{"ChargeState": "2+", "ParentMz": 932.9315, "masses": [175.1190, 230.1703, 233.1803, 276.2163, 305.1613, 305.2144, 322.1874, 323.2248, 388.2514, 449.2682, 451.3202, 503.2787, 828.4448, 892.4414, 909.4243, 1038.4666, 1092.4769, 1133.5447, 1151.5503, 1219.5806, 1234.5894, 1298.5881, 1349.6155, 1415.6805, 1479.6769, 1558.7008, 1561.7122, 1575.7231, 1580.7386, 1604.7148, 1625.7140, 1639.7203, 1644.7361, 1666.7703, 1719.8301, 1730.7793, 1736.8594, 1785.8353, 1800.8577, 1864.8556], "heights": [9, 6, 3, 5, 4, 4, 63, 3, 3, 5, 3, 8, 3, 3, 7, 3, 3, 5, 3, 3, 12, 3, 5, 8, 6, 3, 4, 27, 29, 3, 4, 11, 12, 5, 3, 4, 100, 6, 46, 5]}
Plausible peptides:
* [TMTpro]-M[Oxidation]DM[Oxidation]LENQVMDFR (confident)
Backbone bonds with an ion: 6 of 11 | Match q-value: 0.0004 | From protein: Glutathione S-transferase (LOC103068242, A0A9F2QBV2) | Location: 95-106 | Measured neutral mass: 1863.848 Da | Stretches of unproven order: M1-D2, N6-D10
Marked peaks:
| m/z | ion |
|---|---|
| 175.1190 | y1 |
| 305.1613 | y2-NH3 |
| 305.2144 | whole tag |
| 322.1874 | y2 |
| 503.2787 | b2-CH4SO |
| 892.4414 | b5-CH4SO |
| 909.4243 | y7 |
| 1038.4666 | y8 |
| 1133.5447 | y9-H2O |
| 1151.5503 | y9 |
| 1234.5894 | y10-CH4SO |
| 1298.5881 | y10 |
| 1349.6155 | y11-CH4SO |
| 1479.6769 | b10-CH4SO |
| 1864.8556 | precursor |

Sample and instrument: The sample is from Python bivittatus. Digested with trypsin. Analysis was carried out on Q Exactive HF-X. Charge deconvolution was applied to those fragments whose charge was readable.